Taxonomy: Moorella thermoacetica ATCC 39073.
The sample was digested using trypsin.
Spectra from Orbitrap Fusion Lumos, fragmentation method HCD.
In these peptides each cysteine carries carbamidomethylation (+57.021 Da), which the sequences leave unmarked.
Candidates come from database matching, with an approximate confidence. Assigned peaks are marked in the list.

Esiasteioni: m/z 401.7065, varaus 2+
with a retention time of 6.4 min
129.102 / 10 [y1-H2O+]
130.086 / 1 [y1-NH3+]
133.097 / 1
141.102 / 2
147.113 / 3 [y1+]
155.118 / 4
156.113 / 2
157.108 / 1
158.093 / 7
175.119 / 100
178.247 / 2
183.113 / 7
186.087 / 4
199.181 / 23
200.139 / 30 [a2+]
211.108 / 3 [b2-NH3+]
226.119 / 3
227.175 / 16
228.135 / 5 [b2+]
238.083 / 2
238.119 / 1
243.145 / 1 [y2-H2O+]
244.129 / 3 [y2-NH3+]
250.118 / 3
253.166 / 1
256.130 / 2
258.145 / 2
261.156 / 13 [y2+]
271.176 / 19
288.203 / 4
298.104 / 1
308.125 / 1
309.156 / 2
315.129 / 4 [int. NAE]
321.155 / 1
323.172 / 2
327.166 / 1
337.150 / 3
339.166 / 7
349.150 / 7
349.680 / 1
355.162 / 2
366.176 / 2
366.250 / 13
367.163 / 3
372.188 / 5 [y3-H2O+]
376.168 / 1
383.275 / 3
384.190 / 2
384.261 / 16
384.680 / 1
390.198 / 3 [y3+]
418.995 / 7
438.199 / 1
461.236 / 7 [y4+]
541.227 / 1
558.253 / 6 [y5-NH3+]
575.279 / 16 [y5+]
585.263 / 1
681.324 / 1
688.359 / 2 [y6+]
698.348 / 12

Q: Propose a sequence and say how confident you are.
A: NLNAENK, 0.99

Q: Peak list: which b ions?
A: b2.

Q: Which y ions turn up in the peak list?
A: y1, y2, y3, y4, y5 and y6.